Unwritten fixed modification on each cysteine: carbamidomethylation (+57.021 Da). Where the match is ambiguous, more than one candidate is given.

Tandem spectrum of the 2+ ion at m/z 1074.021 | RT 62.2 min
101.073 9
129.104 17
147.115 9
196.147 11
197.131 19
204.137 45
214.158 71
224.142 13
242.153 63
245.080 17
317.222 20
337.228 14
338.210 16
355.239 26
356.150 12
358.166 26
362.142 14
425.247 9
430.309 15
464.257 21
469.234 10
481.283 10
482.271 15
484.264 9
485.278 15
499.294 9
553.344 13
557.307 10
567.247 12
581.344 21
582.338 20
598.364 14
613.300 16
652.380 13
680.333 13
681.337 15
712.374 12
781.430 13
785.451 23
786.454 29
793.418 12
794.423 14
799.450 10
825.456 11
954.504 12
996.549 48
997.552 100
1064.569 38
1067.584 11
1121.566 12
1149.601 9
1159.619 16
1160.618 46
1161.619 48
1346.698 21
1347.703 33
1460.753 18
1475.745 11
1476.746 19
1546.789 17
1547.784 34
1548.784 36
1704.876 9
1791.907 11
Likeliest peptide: EDLVDDPELTDLVEM[+15.9949]EIR [60%]
Matched peaks: 1121.566 y9 | 1460.753 y12 | 245.080 b2 | 358.166 b3

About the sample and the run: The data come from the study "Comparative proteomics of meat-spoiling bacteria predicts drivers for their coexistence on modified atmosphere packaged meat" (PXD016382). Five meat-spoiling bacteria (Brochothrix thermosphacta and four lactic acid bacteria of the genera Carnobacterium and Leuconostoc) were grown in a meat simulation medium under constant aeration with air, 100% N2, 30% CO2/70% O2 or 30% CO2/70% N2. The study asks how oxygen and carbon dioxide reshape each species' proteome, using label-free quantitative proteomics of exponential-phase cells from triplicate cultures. Conditions of this sample: material: bacterial cells; medium: meat simulation medium; time: exponential growth phase. The protease used was trypsin. Fragmentation: HCD; instrument: Q Exactive HF-X.